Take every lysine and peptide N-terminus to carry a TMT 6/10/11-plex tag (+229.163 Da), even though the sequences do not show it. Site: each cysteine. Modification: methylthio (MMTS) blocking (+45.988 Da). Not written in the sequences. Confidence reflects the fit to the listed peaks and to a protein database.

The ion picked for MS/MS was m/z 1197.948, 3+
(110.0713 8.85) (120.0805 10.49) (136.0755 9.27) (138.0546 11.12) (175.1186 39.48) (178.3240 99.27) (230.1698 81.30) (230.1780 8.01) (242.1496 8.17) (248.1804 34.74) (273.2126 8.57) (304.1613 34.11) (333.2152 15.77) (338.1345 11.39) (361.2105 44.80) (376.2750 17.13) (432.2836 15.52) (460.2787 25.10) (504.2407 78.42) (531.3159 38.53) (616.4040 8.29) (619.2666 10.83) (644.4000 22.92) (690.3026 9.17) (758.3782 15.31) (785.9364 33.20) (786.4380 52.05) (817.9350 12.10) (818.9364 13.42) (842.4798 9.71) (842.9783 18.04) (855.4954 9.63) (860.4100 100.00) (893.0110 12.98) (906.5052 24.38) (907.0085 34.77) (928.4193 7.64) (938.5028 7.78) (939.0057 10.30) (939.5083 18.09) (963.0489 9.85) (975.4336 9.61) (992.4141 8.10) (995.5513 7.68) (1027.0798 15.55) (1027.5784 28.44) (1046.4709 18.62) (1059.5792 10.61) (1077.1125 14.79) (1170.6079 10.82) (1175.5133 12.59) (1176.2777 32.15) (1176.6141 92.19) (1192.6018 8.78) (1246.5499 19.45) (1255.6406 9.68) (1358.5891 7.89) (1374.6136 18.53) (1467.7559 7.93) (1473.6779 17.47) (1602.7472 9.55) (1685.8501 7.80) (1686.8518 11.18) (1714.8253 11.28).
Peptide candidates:
1. MVALM(+15.99)QEKNDLQLQVQAEADGLADAEER isolated at M+2	85%
2. MVALM(+15.99)QEKNDLQ(+0.98)LQVQAEADGLADAEER isolated at M+1	10%
A deamidated peptide is hard to tell from a heavier isotope of the unmodified one.
Modifications: oxidation on M5
Formula: C145[13C]8H255N39[15N]2O53S2
Calculated mass: 3588.8169 Da
Intensity explained: 49%
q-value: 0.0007
Species: Mus musculus
Neutral mass: 3590.822 Da (M+2 peak)
Order taken from the database: M5-D10, L11-Q12, L13-Q14, G21-L22, A25-E26
Identified fragments (first sequence): y1 = 175.1186, intact tag = 230.1698, internal-GLA = 242.1496, y2 = 304.1613, a1 = 333.2152, b1 = 361.2105, a2 = 432.2836, b2 = 460.2787, y4 = 504.2407, b3 = 531.3159, a4 = 616.4040, y5 = 619.2666, b4 = 644.4000, y6 = 690.3026, b10 2+ = 817.9350, b6-CH4SO = 855.4954, y8 = 860.4100, b12 2+ = 938.5028, b12 2+ iso1 = 939.0057, b12 2+ iso2 = 939.5083, y9 = 975.4336, y10 = 1046.4709, y11 = 1175.5133, y12 = 1246.5499, y13 = 1374.6136, y14 = 1473.6779, y16 = 1714.8253

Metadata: The sample was obtained from Mus musculus. The sample: strain: C57BL/6J; material: quadriceps muscle; extract: TiO2 phosphopeptide enrichment (acetyl-lysine flow-through); sex: female; mixed groups: young, aged, aged + Corylin, pooled reference. The proteins were cleaved with trypsin. The instrument in this experiment was Orbitrap Fusion Lumos.